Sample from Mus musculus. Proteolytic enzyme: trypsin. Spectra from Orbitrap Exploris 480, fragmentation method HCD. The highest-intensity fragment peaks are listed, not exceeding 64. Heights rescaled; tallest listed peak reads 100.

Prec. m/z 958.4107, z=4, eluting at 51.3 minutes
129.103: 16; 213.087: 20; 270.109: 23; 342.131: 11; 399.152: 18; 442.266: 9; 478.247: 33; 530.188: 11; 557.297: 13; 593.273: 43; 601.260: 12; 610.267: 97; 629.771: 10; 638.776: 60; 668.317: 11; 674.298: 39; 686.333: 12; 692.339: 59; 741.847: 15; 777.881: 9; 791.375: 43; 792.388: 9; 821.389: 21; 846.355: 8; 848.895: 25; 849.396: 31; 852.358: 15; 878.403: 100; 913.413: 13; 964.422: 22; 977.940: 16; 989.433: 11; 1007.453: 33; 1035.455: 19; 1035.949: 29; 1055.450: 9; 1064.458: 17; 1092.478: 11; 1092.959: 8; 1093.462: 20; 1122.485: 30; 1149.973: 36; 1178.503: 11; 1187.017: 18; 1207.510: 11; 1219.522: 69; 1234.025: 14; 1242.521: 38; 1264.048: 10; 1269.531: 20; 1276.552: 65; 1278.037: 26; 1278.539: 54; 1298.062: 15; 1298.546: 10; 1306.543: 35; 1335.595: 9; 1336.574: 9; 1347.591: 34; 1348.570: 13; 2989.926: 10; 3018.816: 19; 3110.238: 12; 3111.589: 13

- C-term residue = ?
  Arginine (R).

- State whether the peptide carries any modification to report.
  The answer is no.

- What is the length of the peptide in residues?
  35 residues.

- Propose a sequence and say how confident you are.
  KVDVDEYDENKFVDEEDGGDGQAGPDEGEVDSCLR [0.99]

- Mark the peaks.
  - int(PD), 213.087
- int(GPD), 270.109
- int(PDE), 342.131
- int(GPDE), 399.152
- b4, 442.266
- y4, 478.247
- b5, 557.297
- y5, 593.273
- y11-H2O++, 601.260
- y11++, 610.267
- y12-H2O++, 629.771
- y12++, 638.776
- b11++, 668.317
- y13++, 674.298
- b6, 686.333
- y6, 692.339
- b12++, 741.847
- b13++, 791.375
- y7, 821.389
- b14++, 848.895
- b7, 849.396
- b23+++, 852.358
- y8, 878.403
- b15++, 913.413
- b8, 964.422
- b16++, 977.940
- y9-H2O, 989.433
- y9, 1007.453
- b17++, 1035.455
- b17++ isotope, 1035.949
- b18-NH3++, 1055.450
- b19++, 1092.478
- b9, 1093.462
- y10, 1122.485
- b20++, 1149.973
- b21++, 1178.503
- b10, 1207.510
- y11, 1219.522
- b22-NH3++, 1234.025
- b22++, 1242.521
- b23-NH3++, 1269.531
- y12, 1276.552
- b23++, 1278.037
- b23++ isotope, 1278.539
- b24++, 1306.543
- b11, 1335.595
- y13, 1347.591